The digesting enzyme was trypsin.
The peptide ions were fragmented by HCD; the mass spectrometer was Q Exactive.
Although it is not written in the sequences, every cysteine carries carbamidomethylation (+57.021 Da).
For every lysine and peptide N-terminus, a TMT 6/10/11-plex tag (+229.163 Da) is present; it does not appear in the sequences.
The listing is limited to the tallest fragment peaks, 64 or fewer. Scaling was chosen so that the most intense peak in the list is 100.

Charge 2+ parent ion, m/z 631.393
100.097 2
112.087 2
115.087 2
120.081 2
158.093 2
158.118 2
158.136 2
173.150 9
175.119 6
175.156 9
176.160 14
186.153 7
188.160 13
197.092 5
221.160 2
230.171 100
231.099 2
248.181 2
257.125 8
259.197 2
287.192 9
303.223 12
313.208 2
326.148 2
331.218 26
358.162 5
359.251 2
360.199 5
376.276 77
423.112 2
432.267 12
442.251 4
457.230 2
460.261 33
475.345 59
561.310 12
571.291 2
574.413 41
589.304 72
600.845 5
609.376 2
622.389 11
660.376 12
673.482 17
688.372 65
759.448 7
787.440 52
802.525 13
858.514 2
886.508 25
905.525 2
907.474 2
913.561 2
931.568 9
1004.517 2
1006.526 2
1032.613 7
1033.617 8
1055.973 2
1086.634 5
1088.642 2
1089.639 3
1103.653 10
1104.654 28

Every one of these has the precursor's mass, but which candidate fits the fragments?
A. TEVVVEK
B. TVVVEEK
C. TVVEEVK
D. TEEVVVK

D, that is, TEEVVVK. For the b and y ions, the match counts are 6 for A, 4 for B, 6 for C and 12 for D.

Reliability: 99%
What each peak is: 230.171 (whole tag), 303.223 (a1+), 331.218 (b1+), 358.162 (EEV internal), 359.251 (y1-NH3+), 376.276 (y1+), 432.267 (a2+), 442.251 (b2-H2O+), 457.230 (EEVV internal), 460.261 (b2+), 475.345 (y2+), 561.310 (a3+), 571.291 (b3-H2O+), 574.413 (y3+), 589.304 (b3+), 622.389 (prec-H2O++), 660.376 (a4+), 673.482 (y4+), 688.372 (b4+), 759.448 (a5+), 787.440 (b5+), 802.525 (y5+), 858.514 (a6+), 886.508 (b6+), 913.561 (y6-H2O+), 931.568 (y6+)